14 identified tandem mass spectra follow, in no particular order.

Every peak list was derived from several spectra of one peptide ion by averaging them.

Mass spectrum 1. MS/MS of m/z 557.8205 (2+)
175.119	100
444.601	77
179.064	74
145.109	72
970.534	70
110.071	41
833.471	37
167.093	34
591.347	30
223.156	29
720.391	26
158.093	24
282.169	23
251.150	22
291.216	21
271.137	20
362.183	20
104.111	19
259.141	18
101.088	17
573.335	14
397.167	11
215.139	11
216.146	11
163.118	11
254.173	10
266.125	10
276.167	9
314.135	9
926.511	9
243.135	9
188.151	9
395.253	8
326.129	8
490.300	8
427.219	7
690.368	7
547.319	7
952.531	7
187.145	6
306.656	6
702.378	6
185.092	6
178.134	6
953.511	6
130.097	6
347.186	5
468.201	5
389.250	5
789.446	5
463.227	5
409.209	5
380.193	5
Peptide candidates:
1) (+144.10)-HIETTLTR - near certain
Ions assigned: 110.071 Imm-H; 145.109 tag ion; 158.093 y1-NH3; 175.119 y1; 254.173 a1; 259.141 y2-NH3; 276.167 y2; 282.169 b1; 389.250 y3; 395.253 b2; 490.300 y4; 573.335 y5-H2O; 591.347 y5; 702.378 y6-H2O; 720.391 y6; 833.471 y7

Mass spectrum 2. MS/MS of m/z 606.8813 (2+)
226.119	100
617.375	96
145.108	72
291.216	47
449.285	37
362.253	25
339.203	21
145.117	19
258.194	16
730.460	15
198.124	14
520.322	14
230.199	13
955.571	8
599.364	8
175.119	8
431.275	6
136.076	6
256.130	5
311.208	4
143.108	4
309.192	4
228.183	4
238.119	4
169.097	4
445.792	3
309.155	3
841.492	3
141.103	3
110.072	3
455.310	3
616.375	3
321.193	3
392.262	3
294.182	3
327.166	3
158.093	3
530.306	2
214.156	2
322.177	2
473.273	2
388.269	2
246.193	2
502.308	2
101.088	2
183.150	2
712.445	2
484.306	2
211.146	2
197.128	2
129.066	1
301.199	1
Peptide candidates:
1) (+144.10)-IPQLPASAK(+144.10) - near certain
Ions assigned: 141.103 int PA-CO; 145.108 tag ion; 169.097 int PA; 183.150 int LP-CO; 198.124 int PQ-CO; 211.146 int LP; 226.119 int PQ; 230.199 a1; 238.119 int PAS-H2O; 256.130 int PAS; 258.194 b1; 291.216 y1; 309.192 y5++; 327.166 int PASA; 339.203 int PQL; 362.253 y2; 431.275 y3-H2O; 449.285 y3; 455.310 a3; 502.308 y4-H2O; 520.322 y4; 599.364 y5-H2O; 617.375 y5; 712.445 y6-H2O; 730.460 y6; 841.492 y7-NH3; 955.571 y8

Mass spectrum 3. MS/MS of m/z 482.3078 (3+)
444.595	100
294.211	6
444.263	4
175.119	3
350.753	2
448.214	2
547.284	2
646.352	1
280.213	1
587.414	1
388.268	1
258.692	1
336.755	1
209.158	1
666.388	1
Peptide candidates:
1) (+144.10)-K(+144.10)VALVVVTGDR - near certain
Ions assigned: 175.119 y1; 209.158 b1++; 258.692 b2++; 294.211 b3++; 350.753 b4++; 448.214 y4; 547.284 y5; 587.414 b3; 646.352 y6

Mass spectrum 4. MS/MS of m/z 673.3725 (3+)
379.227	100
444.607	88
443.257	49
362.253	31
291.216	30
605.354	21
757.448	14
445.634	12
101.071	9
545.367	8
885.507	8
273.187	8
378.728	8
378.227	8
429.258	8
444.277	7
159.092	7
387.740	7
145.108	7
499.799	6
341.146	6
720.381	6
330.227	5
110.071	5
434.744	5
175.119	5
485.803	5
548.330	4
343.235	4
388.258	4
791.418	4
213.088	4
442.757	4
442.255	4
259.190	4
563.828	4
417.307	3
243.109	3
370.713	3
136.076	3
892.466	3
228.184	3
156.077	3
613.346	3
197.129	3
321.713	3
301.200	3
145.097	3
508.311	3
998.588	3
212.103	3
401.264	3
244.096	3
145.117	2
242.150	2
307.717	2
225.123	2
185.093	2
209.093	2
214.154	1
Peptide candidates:
1) (+144.10)-K(+144.10)QPDQLQTADGWAK(+144.10) - near certain
Ions assigned: 101.071 Imm-Q; 145.108 tag ion; 159.092 Imm-W; 185.093 int PD-CO; 213.088 int PD; 214.154 int QL-CO; 242.150 int QL; 244.096 int DQ; 273.187 b2++; 291.216 y1; 321.713 b3++; 341.146 int QPD; 362.253 y2; 370.713 b4-NH3++; 379.227 b4++; 417.307 b1; 434.744 b5-NH3++; 443.257 b5++; 499.799 b6++; 545.367 b2; 548.330 y3; 563.828 b7++; 605.354 y4; 720.381 y5; 757.448 b4; 791.418 y6; 885.507 b5; 892.466 y7; 998.588 b6

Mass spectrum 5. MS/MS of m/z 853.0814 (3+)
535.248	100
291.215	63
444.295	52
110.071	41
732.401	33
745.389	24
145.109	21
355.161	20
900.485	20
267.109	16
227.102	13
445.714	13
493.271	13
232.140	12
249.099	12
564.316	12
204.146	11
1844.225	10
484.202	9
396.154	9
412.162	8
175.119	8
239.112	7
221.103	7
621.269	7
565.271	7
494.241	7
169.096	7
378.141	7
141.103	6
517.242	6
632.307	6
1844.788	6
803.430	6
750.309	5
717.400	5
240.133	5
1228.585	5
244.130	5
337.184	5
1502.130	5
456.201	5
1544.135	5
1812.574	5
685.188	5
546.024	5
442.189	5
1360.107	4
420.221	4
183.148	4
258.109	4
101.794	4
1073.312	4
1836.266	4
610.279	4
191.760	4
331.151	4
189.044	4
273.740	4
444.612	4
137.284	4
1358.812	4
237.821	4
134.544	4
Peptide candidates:
1) (+144.10)-SSTDPLPEQEHEYPAPAASDK(+144.10) - near certain
Ions assigned: 110.071 Imm-H; 141.103 int PA-CO; 145.109 tag ion; 169.096 int PA; 204.146 a1; 227.102 int PE; 232.140 b1; 239.112 int EH-CO; 240.133 int APA; 249.099 int EH-H2O; 258.109 int EQ; 267.109 int EH; 291.215 y1; 337.184 int PAPA; 355.161 int PEQ; 378.141 int EHE-H2O; 396.154 int EHE; 420.221 b3; 442.189 int PAASD; 484.202 int PEQE; 493.271 y3; 517.242 b4-H2O; 535.248 b4; 564.316 y4; 621.269 int PEQEH; 632.307 b5; 717.400 a6; 732.401 y6; 745.389 b6; 750.309 int PEQEHE; 803.430 y7; 900.485 y8; 1228.585 b10

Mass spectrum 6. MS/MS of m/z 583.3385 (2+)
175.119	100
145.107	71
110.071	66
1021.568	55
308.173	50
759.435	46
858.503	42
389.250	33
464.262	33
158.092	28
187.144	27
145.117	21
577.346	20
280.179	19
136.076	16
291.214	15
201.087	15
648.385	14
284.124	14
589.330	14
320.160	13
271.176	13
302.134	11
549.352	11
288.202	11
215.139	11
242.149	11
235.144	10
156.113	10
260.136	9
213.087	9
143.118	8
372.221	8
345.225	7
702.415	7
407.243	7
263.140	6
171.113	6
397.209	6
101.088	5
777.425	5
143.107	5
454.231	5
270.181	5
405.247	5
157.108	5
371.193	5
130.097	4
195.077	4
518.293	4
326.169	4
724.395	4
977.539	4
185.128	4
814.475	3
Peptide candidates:
1) (+144.10)-YVGLAETIR - near certain
Ions assigned: 136.076 Imm-Y; 143.118 int GL-CO; 145.107 tag ion; 157.108 y1-H2O; 158.092 y1-NH3; 171.113 int GL; 175.119 y1; 185.128 int LA; 187.144 int TI-CO; 201.087 int AE; 215.139 int TI; 242.149 int GLA; 270.181 int VGL; 271.176 y2-NH3; 280.179 a1; 284.124 int AET-H2O; 288.202 y2; 302.134 int AET; 308.173 b1; 371.193 int GLAE; 372.221 y3-NH3; 389.250 y3; 407.243 b2; 464.262 b3; 518.293 y4; 549.352 a4; 577.346 b4; 589.330 y5; 648.385 b5; 702.415 y6; 759.435 y7; 777.425 b6; 858.503 y8

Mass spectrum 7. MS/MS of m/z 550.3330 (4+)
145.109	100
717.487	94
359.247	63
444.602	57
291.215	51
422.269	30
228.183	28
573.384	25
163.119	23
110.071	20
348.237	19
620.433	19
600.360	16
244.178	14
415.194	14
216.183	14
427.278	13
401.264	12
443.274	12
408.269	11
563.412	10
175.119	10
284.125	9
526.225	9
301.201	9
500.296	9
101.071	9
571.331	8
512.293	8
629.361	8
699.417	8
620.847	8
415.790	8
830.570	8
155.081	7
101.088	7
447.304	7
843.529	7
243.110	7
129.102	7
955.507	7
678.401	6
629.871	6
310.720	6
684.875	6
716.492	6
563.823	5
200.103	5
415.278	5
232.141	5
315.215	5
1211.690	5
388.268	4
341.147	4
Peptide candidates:
1) (+144.10)-VAQGAK(+144.10)PGEGGQLPGK(+144.10)K(+144.10) - near certain
Ions assigned: 101.071 Imm-Q; 145.109 tag ion; 155.081 int PG; 200.103 int AQ; 216.183 a1; 243.110 int GGQ; 244.178 b1; 284.125 int PGE; 291.215 y1; 310.720 y3++; 315.215 b2; 341.147 int PGEG; 359.247 y4++; 401.264 int GAK(+144.10); 415.278 a3; 415.790 y5++; 422.269 b6++; 427.278 int K(+144.10)PG; 443.274 b3; 500.296 b4; 526.225 int PGEGGQ; 563.412 y2; 563.823 b9++; 571.331 b5; 620.433 y3; 620.847 b11++; 629.871 y10++; 678.401 y11++; 684.875 b12++; 717.487 y4; 830.570 y5; 843.529 b6

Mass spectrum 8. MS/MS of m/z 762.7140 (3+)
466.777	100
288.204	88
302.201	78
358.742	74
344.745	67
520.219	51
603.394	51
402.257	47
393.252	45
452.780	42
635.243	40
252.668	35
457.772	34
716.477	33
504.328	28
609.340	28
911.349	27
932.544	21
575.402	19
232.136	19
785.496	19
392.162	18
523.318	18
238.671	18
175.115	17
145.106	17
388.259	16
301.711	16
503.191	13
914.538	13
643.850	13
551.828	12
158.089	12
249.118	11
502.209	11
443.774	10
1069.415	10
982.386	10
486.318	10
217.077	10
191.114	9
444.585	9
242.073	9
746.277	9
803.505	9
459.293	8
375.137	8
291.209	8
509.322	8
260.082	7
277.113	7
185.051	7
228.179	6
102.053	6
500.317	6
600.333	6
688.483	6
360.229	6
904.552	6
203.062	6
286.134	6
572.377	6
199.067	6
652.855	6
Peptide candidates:
1) (+144.10)-SK(+144.10)VISELGDSAFEDQC(+57.02)GR - near certain
Ions assigned: 102.053 Imm-E; 145.106 tag ion; 158.089 y1-NH3; 175.115 y1; 185.051 int DS-H2O; 199.067 int SE-H2O; 203.062 int DS; 217.077 int SE; 232.136 b1; 242.073 int GDS-H2O; 249.118 int FE-CO; 252.668 b2++; 260.082 int GDS; 277.113 int FE; 286.134 int LGD; 302.201 b3++; 358.742 b4++; 375.137 y3-NH3; 392.162 y3; 393.252 b5-H2O++; 402.257 b5++; 457.772 b6-H2O++; 466.777 b6++; 486.318 b2-H2O; 502.209 y4-H2O; 503.191 y4-NH3; 504.328 b2; 520.219 y4; 523.318 b7++; 551.828 b8++; 572.377 int K(+144.10)VIS; 575.402 a3; 600.333 b9-H2O++; 603.394 b3; 609.340 b9++; 635.243 y5; 643.850 b10-H2O++; 652.855 b10++; 688.483 a4; 716.477 b4; 746.277 y6-H2O; 785.496 b5-H2O; 803.505 b5; 904.552 a6; 911.349 y7; 914.538 b6-H2O; 932.544 b6; 982.386 y8; 1069.415 y9

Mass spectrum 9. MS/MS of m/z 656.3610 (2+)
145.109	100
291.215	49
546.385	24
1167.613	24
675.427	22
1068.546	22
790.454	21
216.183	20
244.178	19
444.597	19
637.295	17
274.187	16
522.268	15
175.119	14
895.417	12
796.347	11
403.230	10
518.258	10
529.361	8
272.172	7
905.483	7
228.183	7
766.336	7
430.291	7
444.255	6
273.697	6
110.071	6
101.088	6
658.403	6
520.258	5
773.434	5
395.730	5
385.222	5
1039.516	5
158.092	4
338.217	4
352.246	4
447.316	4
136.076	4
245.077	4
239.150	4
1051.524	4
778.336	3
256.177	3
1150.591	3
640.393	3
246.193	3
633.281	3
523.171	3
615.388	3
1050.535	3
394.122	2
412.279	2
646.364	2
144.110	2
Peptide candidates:
1) (+144.10)-VYDDEVRK(+144.10) - near certain
Ions assigned: 136.076 Imm-Y; 145.109 tag ion; 216.183 a1; 228.183 int VR-CO; 244.178 b1; 245.077 int DE; 256.177 int VR; 274.187 y1-NH3; 291.215 y1; 338.217 y4++; 385.222 int EVR; 394.122 int YDD; 395.730 y5++; 430.291 y2-NH3; 447.316 y2; 522.268 b3; 523.171 int YDDE; 529.361 y3-NH3; 546.385 y3; 637.295 b4; 658.403 y4-NH3; 675.427 y4; 766.336 b5; 773.434 y5-NH3; 790.454 y5; 905.483 y6; 1050.535 y7-H2O; 1051.524 y7-NH3; 1068.546 y7

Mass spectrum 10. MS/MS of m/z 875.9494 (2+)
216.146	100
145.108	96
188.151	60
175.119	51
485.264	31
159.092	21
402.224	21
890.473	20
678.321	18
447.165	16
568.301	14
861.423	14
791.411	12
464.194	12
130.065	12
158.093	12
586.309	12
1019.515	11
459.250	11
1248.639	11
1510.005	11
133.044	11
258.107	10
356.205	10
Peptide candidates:
1) (+144.10)-AWTTQEVITLC(+57.02)ER - near certain
Ions assigned: 133.044 Imm-C(cam); 145.108 tag ion; 158.093 y1-NH3; 159.092 Imm-W; 175.119 y1; 188.151 a1; 216.146 b1; 258.107 int QE; 402.224 b2; 447.165 y3-NH3; 464.194 y3; 485.264 b3-H2O; 586.309 b4-H2O; 678.321 y5; 791.411 y6; 861.423 b6; 890.473 y7; 1019.515 y8; 1248.639 y10

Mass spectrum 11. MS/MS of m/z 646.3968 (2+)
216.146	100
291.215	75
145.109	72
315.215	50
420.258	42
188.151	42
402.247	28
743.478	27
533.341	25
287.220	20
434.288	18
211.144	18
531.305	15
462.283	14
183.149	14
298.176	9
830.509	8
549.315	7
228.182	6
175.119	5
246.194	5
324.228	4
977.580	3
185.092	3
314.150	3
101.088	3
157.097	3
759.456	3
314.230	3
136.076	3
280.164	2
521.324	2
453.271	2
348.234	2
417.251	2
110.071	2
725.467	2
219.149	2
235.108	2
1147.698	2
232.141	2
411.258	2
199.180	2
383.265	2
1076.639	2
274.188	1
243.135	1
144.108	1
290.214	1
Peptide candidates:
1) (+144.10)-AVFSPLIEK(+144.10) - near certain
Ions assigned: 145.109 tag ion; 157.097 int SP-CO; 183.149 int PL-CO; 185.092 int SP; 188.151 a1; 211.144 int PL; 216.146 b1; 235.108 int FS; 243.135 int IE; 274.188 y1-NH3; 280.164 int SPL-H2O; 287.220 a2; 291.215 y1; 298.176 int SPL; 315.215 b2; 324.228 int PLI; 402.247 y2-H2O; 411.258 int SPLI; 420.258 y2; 434.288 a3; 453.271 int PLIE; 462.283 b3; 521.324 a4; 531.305 b4-H2O; 533.341 y3; 549.315 b4; 725.467 y5-H2O; 743.478 y5; 759.456 b6; 830.509 y6; 977.580 y7; 1076.639 y8

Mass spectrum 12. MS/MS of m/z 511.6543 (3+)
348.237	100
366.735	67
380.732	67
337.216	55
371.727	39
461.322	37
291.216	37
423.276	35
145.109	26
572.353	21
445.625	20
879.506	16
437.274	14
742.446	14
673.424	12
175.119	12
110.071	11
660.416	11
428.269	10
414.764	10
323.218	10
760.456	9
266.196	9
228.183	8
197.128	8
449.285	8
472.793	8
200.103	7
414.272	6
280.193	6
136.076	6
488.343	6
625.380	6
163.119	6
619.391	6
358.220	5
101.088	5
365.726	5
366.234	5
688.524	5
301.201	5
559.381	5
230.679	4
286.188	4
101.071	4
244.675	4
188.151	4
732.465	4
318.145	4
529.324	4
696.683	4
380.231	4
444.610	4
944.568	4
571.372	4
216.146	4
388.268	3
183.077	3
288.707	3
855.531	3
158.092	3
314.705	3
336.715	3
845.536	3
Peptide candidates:
1) (+144.10)-AK(+144.10)ANSLAQLGK(+144.10) - near certain
Ions assigned: 101.071 Imm-Q; 145.109 tag ion; 188.151 a1; 200.103 int AQ; 216.146 b1; 244.675 b2++; 280.193 b3++; 291.216 y1; 337.216 b4++; 348.237 y2; 371.727 b5-H2O++; 380.732 b5++; 428.269 b6-H2O++; 437.274 b6++; 461.322 y3; 472.793 b7++; 488.343 b2; 559.381 b3; 571.372 y4-H2O; 572.353 y4-NH3; 660.416 y5; 673.424 b4; 732.465 a5; 742.446 b5-H2O; 760.456 b5; 855.531 b6-H2O; 944.568 b7

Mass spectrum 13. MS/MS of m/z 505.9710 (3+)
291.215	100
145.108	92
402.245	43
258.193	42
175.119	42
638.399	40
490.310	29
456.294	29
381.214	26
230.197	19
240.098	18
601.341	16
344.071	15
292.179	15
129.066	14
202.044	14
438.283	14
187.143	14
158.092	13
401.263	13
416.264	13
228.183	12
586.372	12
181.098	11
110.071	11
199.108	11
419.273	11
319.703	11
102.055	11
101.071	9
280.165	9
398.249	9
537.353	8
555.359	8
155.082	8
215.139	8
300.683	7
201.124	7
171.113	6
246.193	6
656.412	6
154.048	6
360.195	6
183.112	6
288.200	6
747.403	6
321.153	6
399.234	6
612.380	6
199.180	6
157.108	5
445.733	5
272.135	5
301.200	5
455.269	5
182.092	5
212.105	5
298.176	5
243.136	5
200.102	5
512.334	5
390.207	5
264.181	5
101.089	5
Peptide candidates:
1) (+144.10)-IPTVTIEQAQK(+144.10) - near certain
Ions assigned: 101.071 Imm-Q; 102.055 Imm-E; 145.108 tag ion; 171.113 int PT-CO; 181.098 int PT-H2O; 183.112 int TV-H2O; 187.143 int TI-CO; 199.108 int PT; 200.102 int QA; 201.124 int TV; 215.139 int TI; 230.197 a1; 243.136 int IE; 258.193 b1; 280.165 int PTV-H2O; 291.215 y1; 298.176 int PTV; 401.263 y2-H2O; 402.245 y2-NH3; 419.273 y2; 438.283 b3-H2O; 456.294 b3; 490.310 y3; 537.353 b4-H2O; 555.359 b4; 601.341 y4-NH3; 638.399 b5-H2O; 656.412 b5

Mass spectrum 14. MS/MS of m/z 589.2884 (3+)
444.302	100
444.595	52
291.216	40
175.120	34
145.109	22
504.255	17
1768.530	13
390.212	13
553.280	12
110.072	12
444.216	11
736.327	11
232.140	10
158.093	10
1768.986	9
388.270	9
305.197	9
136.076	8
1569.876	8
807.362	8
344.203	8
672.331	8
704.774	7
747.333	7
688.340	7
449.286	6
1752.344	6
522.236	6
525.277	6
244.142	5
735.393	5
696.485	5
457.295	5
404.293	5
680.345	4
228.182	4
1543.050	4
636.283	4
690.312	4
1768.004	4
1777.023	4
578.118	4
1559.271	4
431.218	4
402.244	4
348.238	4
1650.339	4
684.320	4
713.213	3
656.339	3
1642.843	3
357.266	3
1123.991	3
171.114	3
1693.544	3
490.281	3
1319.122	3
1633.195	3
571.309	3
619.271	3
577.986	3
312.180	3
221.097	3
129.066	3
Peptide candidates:
1) (+144.10)-TM(+15.99)EVDAVIGADGANSR - near certain
Ions assigned: 145.109 tag ion; 158.093 y1-NH3; 175.120 y1; 244.142 y2-H2O; 504.255 y5; 522.236 b3; 619.271 y6; 672.331 b5-CH4SO; 690.312 y7; 736.327 b5; 747.333 y8; 807.362 b6

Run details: Organism: Arabidopsis thaliana. These are HCD spectra.